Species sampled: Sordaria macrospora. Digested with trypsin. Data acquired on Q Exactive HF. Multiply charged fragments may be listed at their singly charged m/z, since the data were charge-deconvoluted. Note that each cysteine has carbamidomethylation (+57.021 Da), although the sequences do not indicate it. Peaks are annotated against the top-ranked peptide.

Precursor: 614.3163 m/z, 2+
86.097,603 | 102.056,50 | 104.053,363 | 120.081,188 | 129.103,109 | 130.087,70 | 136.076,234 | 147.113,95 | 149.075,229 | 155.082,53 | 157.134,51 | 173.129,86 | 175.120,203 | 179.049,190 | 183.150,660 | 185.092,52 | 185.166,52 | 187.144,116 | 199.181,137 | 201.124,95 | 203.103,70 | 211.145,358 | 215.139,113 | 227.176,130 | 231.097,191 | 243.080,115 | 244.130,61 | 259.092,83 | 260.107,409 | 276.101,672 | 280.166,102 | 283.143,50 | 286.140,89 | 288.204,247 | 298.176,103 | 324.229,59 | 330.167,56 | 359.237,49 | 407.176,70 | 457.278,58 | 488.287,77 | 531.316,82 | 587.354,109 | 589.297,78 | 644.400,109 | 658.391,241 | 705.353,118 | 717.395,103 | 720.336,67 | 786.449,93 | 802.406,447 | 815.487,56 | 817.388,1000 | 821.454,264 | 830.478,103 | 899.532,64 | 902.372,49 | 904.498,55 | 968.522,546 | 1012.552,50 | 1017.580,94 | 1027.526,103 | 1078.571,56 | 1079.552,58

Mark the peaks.
175.120 y1 +R
488.287 y4 +EIA
587.354 y5 +V
658.391 y6 +A
821.454 y7 +Y
968.522 y8 +F
260.107 b2 +MQ
407.176 b3 +F
1078.571 y9-H2O
1079.552 y9-NH3
243.080 b2-NH3
86.097 imm. L/I
102.056 imm. E
104.053 imm. M
120.081 imm. F
136.076 imm. Y

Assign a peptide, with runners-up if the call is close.
- MQFYAVEIAR: 0.99

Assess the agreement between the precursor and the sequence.
Against the calculated m/z of 614.3132, the error is +5.1 ppm.

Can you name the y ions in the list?
y1, y4, y5, y6, y7 and y8.

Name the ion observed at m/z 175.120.
At m/z 175.120 the ion is y1, which denotes the last residue (R), charge 1+.